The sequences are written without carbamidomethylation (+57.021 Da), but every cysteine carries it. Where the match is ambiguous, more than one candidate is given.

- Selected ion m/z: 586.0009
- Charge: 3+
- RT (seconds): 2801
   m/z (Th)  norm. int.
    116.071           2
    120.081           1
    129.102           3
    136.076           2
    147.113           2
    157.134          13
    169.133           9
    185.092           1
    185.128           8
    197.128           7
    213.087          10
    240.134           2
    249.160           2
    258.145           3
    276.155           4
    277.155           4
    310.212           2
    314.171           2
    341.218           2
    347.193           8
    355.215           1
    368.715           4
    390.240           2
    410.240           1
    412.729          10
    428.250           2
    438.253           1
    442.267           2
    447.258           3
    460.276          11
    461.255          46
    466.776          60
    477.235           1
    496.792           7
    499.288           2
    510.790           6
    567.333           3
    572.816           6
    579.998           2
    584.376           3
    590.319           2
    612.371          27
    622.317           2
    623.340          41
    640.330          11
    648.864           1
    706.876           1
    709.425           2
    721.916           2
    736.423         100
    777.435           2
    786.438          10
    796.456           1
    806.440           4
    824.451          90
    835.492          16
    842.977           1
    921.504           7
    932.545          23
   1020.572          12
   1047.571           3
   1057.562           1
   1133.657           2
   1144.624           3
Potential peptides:
- ALEKGLPDPVLYLAEK, firm
Modifications: none; Elemental formula: C82H134N18O24; Calculated mass: 1754.9818 Da; Explained intensity: 94%; Bond coverage: 15 of 15
Ions assigned: 129.102 y1-H2O, 136.076 imm Y, 147.113 y1, 157.134 a2, 169.133 internal-PV-CO, 185.092 internal-PD-CO, 185.128 b2, 197.128 internal-PV, 213.087 internal-PD, 249.160 internal-LY-CO, 258.145 y2-H2O, 276.155 y2, 277.155 internal-LY, 310.212 internal-PVL, 314.171 b3, 347.193 y3, 355.215 b7++, 368.715 y6++, 390.240 internal-LYL, 412.729 b8++, 428.250 internal-LEKG, 442.267 b4, 460.276 y4, 461.255 b9++, 466.776 y8++, 477.235 internal-YLAE, 499.288 b5, 510.790 b10++, 567.333 b11++, 572.816 y10++, 579.998 parent-H2O+++, 584.376 a6, 612.371 b6, 623.340 y5, 648.864 b12++, 709.425 b7, 721.916 y13++, 736.423 y6, 777.435 y14-H2O++, 786.438 y14++, 796.456 a8, 806.440 b8-H2O, 824.451 b8, 835.492 y7, 842.977 y15++, 921.504 b9, 932.545 y8, 1020.572 b10, 1047.571 y9, 1133.657 b11, 1144.624 y10

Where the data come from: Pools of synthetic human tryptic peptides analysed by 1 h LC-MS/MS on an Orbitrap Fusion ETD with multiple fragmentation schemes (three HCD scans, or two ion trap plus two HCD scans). Sample details: run type: standard. Fragmented by HCD. Origin: chemical peptide synthesis.